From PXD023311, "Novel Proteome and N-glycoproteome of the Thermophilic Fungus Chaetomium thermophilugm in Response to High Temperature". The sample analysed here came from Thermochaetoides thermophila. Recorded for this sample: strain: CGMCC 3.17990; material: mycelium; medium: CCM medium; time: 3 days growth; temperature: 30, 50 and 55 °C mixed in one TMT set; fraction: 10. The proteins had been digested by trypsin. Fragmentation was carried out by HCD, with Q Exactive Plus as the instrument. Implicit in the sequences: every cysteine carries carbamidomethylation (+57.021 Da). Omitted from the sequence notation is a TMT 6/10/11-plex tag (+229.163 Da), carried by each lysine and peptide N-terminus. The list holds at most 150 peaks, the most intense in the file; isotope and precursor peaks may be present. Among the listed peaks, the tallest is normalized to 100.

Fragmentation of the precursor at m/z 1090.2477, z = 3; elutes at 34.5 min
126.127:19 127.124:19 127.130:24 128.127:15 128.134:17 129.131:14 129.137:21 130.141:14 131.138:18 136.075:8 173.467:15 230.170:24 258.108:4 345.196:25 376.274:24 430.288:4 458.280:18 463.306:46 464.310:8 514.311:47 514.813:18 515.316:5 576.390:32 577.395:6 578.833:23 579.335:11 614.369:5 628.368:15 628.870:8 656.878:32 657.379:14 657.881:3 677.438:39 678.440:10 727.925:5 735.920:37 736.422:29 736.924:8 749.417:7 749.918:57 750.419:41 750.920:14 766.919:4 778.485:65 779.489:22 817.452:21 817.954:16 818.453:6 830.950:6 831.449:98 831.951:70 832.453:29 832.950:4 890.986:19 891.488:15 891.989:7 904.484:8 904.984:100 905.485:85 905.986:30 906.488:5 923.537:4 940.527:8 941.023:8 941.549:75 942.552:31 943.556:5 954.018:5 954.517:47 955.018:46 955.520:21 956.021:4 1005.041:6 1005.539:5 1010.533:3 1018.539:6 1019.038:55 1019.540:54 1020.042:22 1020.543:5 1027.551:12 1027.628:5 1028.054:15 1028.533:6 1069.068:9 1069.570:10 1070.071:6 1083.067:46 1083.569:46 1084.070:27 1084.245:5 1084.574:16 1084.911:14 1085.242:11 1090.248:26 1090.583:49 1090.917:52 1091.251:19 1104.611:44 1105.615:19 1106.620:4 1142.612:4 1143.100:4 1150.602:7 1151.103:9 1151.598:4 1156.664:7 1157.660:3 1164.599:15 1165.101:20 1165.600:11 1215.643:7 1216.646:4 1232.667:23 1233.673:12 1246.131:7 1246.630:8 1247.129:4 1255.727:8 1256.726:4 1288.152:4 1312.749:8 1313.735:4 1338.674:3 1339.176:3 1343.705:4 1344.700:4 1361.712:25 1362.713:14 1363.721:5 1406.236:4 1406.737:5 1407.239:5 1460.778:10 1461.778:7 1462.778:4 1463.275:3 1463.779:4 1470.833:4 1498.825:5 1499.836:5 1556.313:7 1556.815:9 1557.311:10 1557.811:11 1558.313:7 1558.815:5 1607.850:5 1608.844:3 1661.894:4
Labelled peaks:
376.274,y1 +K
463.306,y2 +S
576.390,y3 +L
677.438,y4 +T
778.485,y5 +T
941.549,y6 +Y
1104.611,y7 +Y
1232.667,y8 +Q
1361.712,y9 +E
1460.778,y10 +V
1607.850,y11 +F
1406.236,y19++
345.196,b1 +D
458.280,b2 +L
514.311,b5++ +PKD
1156.664,b6 +E
578.833,b6++
1255.727,b7 +V
628.368,b7++
1312.749,b8 +G
656.878,b8++
1498.825,b9 +W
749.918,b9++
1661.894,b10 +Y
831.449,b10++
904.984,b11++ +F
954.517,b12++ +V
1019.038,b13++ +E
1083.067,b14++ +Q
1164.599,b15++ +Y
1246.131,b16++ +Y
923.537,y6-H2O
1215.643,y8-NH3
1343.705,y9-H2O
1010.533,b13-NH3++
1338.674,b18-NH3++
430.288,a2
1470.833,a9
1084.245,precursor-H2O+++
1090.248,precursor+++
258.108,internal-EQ
136.075,immonium Y
230.170,tag ion
126.127,reporter ion
127.124,reporter ion
127.130,reporter ion
128.127,reporter ion
128.134,reporter ion
129.131,reporter ion
129.137,reporter ion
130.141,reporter ion
131.138,reporter ion
464.310,y2 iso1
514.813,b5++ iso1
515.316,b5++ iso2
577.395,y3 iso1
579.335,b6++ iso1
628.870,b7++ iso1
657.379,b8++ iso1
657.881,b8++ iso2
678.440,y4 iso1
750.419,b9++ iso1
750.920,b9++ iso2
779.489,y5 iso1
831.951,b10++ iso1
832.453,b10++ iso2
832.950,b10++ iso3
905.485,b11++ iso1
905.986,b11++ iso2
906.488,b11++ iso3
942.552,y6 iso1
943.556,y6 iso2
955.018,b12++ iso1
955.520,b12++ iso2
956.021,b12++ iso3
1019.540,b13++ iso1
1020.042,b13++ iso2
1020.543,b13++ iso3
1083.569,b14++ iso1
1084.070,b14++ iso2
1084.574,precursor-H2O+++ iso1
1084.911,precursor-H2O+++ iso2
1085.242,precursor-H2O+++ iso3
1090.583,precursor+++ iso1
1090.917,precursor+++ iso2
1091.251,precursor+++ iso3
1105.615,y7 iso1
1106.620,y7 iso2
1157.660,b6 iso1
1165.101,b15++ iso1
1165.600,b15++ iso2
1216.646,y8-NH3 iso1
1233.673,y8 iso1
1246.630,b16++ iso1
1247.129,b16++ iso2
1256.726,b7 iso1
1339.176,b18-NH3++ iso1
1344.700,y9-H2O iso1
1362.713,y9 iso1
1363.721,y9 iso2
1406.737,y19++ iso1
1407.239,y19++ iso2
1461.778,y10 iso1
1462.778,y10 iso2
1463.779,y10 iso3
1499.836,b9 iso1
1608.844,y11 iso1
Ranked matches:
- DLPKDEVGWYFVEQYYTTLSK | 0.99
Molecular formula: C146[13C]12H233N28[15N]3O43
Monoisotopic mass: 3267.7312 Da
Precursor error: -3.0 ppm
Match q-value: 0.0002
Protein: Uncharacterized protein (CTHT_0025970, G0S697)
Protein positions: 36-56
Protein's organism: Chaetomium thermophilum
Neutral mass: 3267.721 Da
Order not fixed by the main ion series: P3-D5